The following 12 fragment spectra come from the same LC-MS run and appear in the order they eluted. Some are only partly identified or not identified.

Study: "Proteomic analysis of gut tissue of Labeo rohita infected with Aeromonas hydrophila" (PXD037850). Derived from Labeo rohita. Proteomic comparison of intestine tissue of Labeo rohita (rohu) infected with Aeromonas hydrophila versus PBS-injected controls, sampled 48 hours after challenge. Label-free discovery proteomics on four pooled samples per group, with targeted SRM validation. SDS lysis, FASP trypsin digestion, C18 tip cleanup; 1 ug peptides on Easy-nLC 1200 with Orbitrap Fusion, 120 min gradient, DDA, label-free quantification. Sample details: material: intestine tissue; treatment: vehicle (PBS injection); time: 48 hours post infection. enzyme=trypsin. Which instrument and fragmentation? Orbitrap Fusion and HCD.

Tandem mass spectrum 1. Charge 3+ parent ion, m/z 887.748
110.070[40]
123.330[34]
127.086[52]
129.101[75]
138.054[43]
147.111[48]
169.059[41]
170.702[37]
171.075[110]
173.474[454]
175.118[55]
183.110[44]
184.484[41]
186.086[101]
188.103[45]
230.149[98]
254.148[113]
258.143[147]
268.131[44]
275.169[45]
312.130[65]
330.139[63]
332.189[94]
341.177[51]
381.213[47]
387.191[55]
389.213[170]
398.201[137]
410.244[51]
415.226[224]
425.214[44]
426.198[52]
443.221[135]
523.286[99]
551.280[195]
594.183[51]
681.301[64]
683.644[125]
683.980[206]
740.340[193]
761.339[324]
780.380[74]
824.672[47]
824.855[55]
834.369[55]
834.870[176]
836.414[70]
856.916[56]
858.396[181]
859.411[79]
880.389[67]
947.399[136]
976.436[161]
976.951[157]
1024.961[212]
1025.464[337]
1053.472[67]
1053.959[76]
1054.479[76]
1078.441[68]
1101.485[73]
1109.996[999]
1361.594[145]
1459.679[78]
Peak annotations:
  147.111 y1+
  275.169 y3+
  332.189 y4+
  389.213 y5+
  761.339 y9+
  947.399 y11+
  1078.441 y12+
  1361.594 y15+
  681.301 y15++
  834.870 y18++
  976.436 y21++
  1024.961 y22++
  1053.472 y23++
  1109.996 y24++
  186.086 b2+
  330.139 b4+
  443.221 b5+
  129.101 y1-H2O+
  258.143 y3-NH3+
  1101.485 y24-NH3++
  169.059 b2-NH3+
  312.130 b4-H2O+
  425.214 b5-H2O+
  426.198 b5-NH3+
  415.226 a5+
  171.075 int P(+15.99)G
  341.177 int GLP(+15.99)G
  381.213 int LP(+15.99)GP
  551.280 int P(+15.99)GPP(+15.99)GL
  110.070 immonium H
  1025.464 y22++ isotope
Interpretation: GQSGLP(+15.99)GPP(+15.99)GLP(+15.99)GHP(+15.99)GLMGEP(+15.99)GSDGGAGK [0.75]

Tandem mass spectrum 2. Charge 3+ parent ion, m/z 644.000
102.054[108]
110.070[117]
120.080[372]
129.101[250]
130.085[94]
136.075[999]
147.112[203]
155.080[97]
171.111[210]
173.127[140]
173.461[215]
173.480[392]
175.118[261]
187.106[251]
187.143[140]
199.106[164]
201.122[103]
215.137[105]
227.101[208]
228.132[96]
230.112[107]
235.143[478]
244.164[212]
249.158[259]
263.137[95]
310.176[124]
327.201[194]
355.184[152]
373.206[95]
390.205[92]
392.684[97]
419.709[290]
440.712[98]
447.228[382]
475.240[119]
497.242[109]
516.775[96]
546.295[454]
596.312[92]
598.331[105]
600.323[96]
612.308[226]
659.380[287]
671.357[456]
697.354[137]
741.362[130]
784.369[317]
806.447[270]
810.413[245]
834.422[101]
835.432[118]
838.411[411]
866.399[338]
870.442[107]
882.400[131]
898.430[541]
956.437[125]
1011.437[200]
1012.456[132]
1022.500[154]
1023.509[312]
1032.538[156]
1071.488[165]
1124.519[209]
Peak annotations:
  175.118 y1+
  390.205 y4+
  447.228 y5+
  546.295 y6+
  659.380 y7+
  806.447 y8+
  1032.538 y10+
  516.775 y10++
  497.242 b4+
  596.312 b5+
  697.354 b6+
  898.430 b8+
  1124.519 b10+
  440.712 b8-H2O++
  327.201 int IVGG
  102.054 immonium E
  120.080 immonium F
Interpretation: (+57.02)-RPGEVTSNPEFIVGGASR [0.35]; or RPGE(+57.02)VTSNPEFIVGGASR [0.20]

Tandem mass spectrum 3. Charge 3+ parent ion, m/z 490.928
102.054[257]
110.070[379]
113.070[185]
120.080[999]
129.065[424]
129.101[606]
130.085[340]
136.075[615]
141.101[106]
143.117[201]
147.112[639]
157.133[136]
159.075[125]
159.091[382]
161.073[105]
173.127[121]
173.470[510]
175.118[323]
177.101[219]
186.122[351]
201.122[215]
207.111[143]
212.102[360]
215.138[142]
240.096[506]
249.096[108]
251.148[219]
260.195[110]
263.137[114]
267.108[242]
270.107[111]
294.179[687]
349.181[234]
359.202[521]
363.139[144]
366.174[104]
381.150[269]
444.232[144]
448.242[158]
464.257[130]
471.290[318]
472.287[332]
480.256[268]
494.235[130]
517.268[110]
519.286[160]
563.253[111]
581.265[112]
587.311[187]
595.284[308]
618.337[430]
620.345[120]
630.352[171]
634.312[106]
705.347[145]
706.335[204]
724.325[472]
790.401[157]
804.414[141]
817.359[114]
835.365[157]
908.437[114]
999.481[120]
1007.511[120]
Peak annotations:
  175.118 y1+
  359.202 y3+
  472.287 y4+
  587.311 y5+
  908.437 y8+
  1007.511 y9+
  464.257 b4+
  620.345 b6+
  999.481 b9+
  186.122 a2+
  110.070 immonium H
  136.075 immonium Y
Interpretation: (+57.02)-GVIHVGYTDLPSR [0.40]; or GVIH(+57.02)VGYTDLPSR [0.30]

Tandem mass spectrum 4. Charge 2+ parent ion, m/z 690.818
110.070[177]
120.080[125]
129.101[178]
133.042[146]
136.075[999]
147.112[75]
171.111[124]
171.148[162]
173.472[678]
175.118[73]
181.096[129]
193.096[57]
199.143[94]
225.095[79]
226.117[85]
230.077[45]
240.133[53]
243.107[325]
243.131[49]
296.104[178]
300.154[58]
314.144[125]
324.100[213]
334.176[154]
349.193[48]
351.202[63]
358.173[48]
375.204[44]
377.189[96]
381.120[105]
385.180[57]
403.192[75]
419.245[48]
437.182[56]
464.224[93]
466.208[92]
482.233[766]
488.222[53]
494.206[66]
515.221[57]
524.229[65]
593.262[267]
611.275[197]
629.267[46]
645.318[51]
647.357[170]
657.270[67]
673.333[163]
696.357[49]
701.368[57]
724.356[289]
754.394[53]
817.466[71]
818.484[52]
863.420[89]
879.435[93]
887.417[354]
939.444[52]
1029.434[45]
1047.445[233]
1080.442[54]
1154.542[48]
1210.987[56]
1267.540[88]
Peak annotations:
  243.107 y2+
  314.144 y3+
  385.180 y4+
  482.233 y5+
  611.275 y6+
  724.356 y7+
  887.417 y8+
  1047.445 y9+
  524.229 y9++
  1267.540 y11+
  171.111 b2+
  334.176 b3+
  494.206 b4+
  657.270 b5+
  225.095 y2-H2O+
  464.224 y5-H2O+
  593.262 y6-H2O+
  1029.434 y9-H2O+
  515.221 y9-H2O++
  466.208 a4+
  240.133 int PAA
  243.131 int IE
  296.104 int YC(+57.02)-CO
  324.100 int YC(+57.02)
  377.189 int PAAH
  381.120 int GYC(+57.02)
  437.182 int C(+57.02)YI
  110.070 immonium H
  133.042 immonium C(cam)
  136.075 immonium Y
Interpretation: LGYC(+57.02)YIEPAAHS [0.99]
Formula: C62H89N15O19S
Calculated mass: 1379.6180 Da
Share of listed intensity explained: 63%
Cleavage: one end was not made by the enzyme
Order taken from the database: H11-S12

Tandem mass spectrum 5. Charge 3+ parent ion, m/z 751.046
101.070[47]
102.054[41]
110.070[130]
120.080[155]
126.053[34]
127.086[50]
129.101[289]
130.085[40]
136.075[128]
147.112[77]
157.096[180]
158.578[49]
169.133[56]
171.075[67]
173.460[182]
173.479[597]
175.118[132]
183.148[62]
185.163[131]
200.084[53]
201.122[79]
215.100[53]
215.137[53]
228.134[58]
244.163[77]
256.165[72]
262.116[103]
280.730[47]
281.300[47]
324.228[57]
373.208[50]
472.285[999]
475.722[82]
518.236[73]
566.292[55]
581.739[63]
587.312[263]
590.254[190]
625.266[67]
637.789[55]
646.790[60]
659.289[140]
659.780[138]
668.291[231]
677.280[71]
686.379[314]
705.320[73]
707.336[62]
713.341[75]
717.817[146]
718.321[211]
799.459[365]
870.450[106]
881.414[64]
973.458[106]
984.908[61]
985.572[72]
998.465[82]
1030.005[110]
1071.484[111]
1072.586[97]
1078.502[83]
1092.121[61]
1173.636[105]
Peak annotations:
  175.118 y1+
  472.285 y4+
  587.312 y5+
  686.379 y6+
  799.459 y7+
  985.572 y9+
  1072.586 y10+
  1173.636 y11+
  998.465 y18++
  157.096 b1+
  256.165 b2+
  590.254 b10++
  677.280 b12++
  228.134 y4-NH3++
  581.739 b10-NH3++
  625.266 b11-NH3++
  668.291 b12-H2O++
  717.817 b13-H2O++
  718.321 b13-NH3++
  881.414 b16-H2O++
  1030.005 b19-H2O++
  129.101 a1+
  201.122 int VT
  215.100 int VD
  102.054 immonium E
  110.070 immonium H
Interpretation: (+43.01)-LVNSHSMHETSSVLVDPVTR [0.90]
Formula: C94H155N29O33S
Calculated mass: 2250.1063 Da
Share of listed intensity explained: 56%
Order taken from the database: N3-E9, P17-T19

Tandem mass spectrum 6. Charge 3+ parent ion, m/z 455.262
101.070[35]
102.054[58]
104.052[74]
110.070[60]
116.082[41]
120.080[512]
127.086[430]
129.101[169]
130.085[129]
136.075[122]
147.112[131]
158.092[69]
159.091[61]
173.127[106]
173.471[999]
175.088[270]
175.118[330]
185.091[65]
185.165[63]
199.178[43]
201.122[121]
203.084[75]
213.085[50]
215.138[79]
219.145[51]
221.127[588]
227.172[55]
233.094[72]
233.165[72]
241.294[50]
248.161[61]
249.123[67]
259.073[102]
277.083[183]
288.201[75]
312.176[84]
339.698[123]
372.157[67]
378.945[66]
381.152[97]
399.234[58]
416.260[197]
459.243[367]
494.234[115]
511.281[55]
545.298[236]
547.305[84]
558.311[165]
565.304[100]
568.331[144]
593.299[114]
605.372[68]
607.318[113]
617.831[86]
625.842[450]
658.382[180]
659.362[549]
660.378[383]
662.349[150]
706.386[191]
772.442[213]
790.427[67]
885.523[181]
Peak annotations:
  175.118 y1+
  288.201 y2+
  416.260 y3+
  545.298 y4+
  658.382 y5+
  568.331 y9++
  625.842 y10++
  494.234 b4+
  607.318 b5+
  706.386 b6+
  158.092 y1-NH3+
  399.234 y3-NH3+
  201.122 a2+
  381.152 int DAH(+57.02)
  101.070 immonium Q
  102.054 immonium E
  110.070 immonium H
Interpretation: IDAH(+57.02)LVLEQLR [0.70]

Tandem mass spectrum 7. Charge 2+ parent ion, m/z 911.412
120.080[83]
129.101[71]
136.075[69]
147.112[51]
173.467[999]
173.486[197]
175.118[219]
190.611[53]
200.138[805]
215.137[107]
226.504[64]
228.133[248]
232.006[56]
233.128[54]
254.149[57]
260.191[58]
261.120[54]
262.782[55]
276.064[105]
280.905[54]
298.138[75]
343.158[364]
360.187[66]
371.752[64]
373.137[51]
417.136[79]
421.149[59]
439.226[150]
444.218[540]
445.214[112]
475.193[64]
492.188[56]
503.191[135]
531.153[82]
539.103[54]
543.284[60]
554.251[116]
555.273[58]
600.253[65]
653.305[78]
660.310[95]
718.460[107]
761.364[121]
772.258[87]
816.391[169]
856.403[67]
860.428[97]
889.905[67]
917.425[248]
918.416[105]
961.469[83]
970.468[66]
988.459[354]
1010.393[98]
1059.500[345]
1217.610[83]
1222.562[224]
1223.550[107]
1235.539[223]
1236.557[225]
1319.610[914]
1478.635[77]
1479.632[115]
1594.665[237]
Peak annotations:
  175.118 y1+
  439.226 y3+
  554.251 y4+
  816.391 y6+
  917.425 y7+
  988.459 y8+
  1059.500 y9+
  1222.562 y10+
  1319.610 y11+
  660.310 y11++
  1479.632 y12+
  1594.665 y13+
  228.133 b2+
  343.158 b3+
  503.191 b4+
  970.468 y8-H2O+
  200.138 a2+
  475.193 a4+
  233.128 int PY-CO
  261.120 int PY
  276.064 int DC(+57.02)
  421.149 int C(+57.02)PY
  492.188 int C(+57.02)PYA
  136.075 immonium Y
Interpretation: (+57.02)-GIDC(+57.02)PYAATYVDTYR [0.70]

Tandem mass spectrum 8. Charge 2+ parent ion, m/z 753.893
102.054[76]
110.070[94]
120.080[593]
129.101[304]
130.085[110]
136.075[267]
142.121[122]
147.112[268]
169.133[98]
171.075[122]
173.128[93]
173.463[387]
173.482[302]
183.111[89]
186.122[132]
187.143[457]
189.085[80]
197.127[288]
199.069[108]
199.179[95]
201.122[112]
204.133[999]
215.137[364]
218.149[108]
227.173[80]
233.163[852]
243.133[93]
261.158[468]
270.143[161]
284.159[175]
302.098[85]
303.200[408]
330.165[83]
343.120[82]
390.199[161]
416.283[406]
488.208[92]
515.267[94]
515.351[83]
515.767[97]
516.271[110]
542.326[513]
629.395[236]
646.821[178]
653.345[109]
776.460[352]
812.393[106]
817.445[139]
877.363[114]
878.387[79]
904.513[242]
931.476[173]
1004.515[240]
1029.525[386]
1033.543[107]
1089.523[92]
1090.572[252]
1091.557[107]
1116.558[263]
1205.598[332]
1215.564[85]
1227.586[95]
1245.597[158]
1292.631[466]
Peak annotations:
  147.112 y1+
  204.133 y2+
  303.200 y3+
  416.283 y4+
  515.351 y5+
  629.395 y6+
  776.460 y7+
  904.513 y8+
  1090.572 y10+
  1205.598 y11+
  1292.631 y12+
  646.821 y12++
  215.137 b2+
  878.387 b8+
  129.101 y1-H2O+
  130.085 y1-NH3+
  186.122 y2-H2O+
  197.127 b2-H2O+
  284.159 b3-H2O+
  187.143 a2+
  171.075 int TS-H2O
  189.085 int TS
  302.098 int N(+0.98)GE
  102.054 immonium E
  120.080 immonium F
Interpretation: LTSN(+0.98)GEQFNVLVGK [0.99]
Formula: C66H107N17O23
Calculated mass: 1505.7726 Da
Share of listed intensity explained: 51%
Order taken from the database: L1-T2, G5-E6

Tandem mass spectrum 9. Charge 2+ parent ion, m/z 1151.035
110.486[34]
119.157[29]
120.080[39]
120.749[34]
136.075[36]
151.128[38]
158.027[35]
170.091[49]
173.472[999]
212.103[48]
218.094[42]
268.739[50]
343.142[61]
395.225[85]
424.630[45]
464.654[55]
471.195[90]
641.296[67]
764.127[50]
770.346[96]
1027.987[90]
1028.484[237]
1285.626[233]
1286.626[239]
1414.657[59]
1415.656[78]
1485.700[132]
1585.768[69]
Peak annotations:
  395.225 y3+
  1285.626 y11+
  1414.657 y12+
  1485.700 y13+
  1027.987 y19++
  343.142 b3+
  218.094 a2+
  212.103 int PGG
  471.195 int PGGMQ
  120.080 immonium F
  136.075 immonium Y
  1028.484 y19++ isotope
  1286.626 y11+ isotope
  1415.656 y12+ isotope
Interpretation: NMPGGMQVAEPYSEEATIFTK via the M+1 peak [0.90]
Formula: C100H154N24O34S2
Calculated mass: 2299.0501 Da
Share of listed intensity explained: 47%
Order taken from the database: N1-M2, G4-V8, P11-I18, F19-K21

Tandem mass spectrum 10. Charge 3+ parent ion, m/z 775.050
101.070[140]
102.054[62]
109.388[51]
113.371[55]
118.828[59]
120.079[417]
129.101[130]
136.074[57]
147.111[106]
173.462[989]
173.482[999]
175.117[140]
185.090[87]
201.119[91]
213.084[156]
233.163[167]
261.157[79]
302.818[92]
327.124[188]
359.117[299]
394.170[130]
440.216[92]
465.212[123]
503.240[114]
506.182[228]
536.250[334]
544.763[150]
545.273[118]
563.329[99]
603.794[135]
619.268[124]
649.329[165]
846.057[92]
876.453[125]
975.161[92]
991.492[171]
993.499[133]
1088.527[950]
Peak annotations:
  147.111 y1+
  394.170 y3+
  465.212 y4+
  536.250 y5+
  649.329 y6+
  876.453 y8+
  991.492 y9+
  1088.527 y10+
  544.763 y10++
  359.117 b3+
  506.182 b4+
  619.268 b5+
  129.101 y1-H2O+
  185.090 int PD-CO
  213.084 int PD
  233.163 int FL-CO
  261.157 int FL
  327.124 int PDN
  101.070 immonium Q
  120.079 immonium F
Interpretation: DDQFLSSSQLLPDNLIAAC(+57.02)SK via the M+1 peak [0.99]
Formula: C99H160N26O36S
Calculated mass: 2321.1209 Da
Share of listed intensity explained: 55%
Order taken from the database: D1-Q3, S6-L11, N14-L15, C19-S20

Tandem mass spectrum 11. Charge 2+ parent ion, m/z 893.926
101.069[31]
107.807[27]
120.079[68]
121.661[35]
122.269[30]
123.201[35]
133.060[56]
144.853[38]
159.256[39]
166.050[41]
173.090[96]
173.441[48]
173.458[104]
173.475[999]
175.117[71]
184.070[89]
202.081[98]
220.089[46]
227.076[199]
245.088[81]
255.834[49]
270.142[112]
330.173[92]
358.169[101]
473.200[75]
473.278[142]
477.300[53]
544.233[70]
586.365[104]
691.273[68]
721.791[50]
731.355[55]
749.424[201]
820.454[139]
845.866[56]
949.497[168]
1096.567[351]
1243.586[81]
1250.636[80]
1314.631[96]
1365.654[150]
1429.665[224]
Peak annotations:
  175.117 y1+
  473.278 y4+
  586.365 y5+
  749.424 y6+
  820.454 y7+
  949.497 y8+
  1096.567 y9+
  1243.586 y10+
  1314.631 y11+
  1429.665 y12+
  245.088 b2+
  358.169 b3+
  473.200 b4+
  544.233 b5+
  691.273 b6+
  1250.636 y11-CH4SO+
  227.076 b2-H2O+
  330.173 a3+
  120.079 immonium F
Interpretation: (+43.01)-SNIDAM(+15.99)FEAYIANLR [0.85]
Formula: C77H119N21O26S
Calculated mass: 1785.8356 Da
Share of listed intensity explained: 51%
Order taken from the database: S1-N2, A12-L14

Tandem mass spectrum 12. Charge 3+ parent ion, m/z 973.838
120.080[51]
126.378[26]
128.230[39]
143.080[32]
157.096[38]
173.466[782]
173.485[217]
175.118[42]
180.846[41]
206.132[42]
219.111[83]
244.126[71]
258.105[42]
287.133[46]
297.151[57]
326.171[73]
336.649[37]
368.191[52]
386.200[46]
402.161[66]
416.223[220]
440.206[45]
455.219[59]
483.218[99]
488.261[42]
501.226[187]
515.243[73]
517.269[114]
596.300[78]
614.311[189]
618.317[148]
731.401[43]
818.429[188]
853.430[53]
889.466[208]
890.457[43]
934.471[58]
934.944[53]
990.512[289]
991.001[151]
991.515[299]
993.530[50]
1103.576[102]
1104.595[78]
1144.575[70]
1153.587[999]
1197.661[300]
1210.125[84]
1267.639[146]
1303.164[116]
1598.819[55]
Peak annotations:
  175.118 y1+
  416.223 y4+
  517.269 y5+
  618.317 y6+
  731.401 y7+
  818.429 y8+
  889.466 y9+
  990.512 y10+
  934.471 y18++
  991.001 y19++
  1153.587 y22++
  1210.125 y23++
  1267.639 y24++
  1303.164 y25++
  157.096 b2+
  244.126 b3+
  386.200 b5+
  501.226 b6+
  614.311 b7+
  1144.575 y22-H2O++
  297.151 b4-H2O+
  368.191 b5-H2O+
  483.218 b6-H2O+
  596.300 b7-H2O+
  143.080 int AA
  258.105 int AAD
  287.133 int GSAA
  326.171 int DIP
  991.515 y10+ isotope
Interpretation: VGSAADIPLDIGELDLSQLTASLTTPSGR plus a sodium ion in place of a proton (+21.982 Da), site not determined [0.90]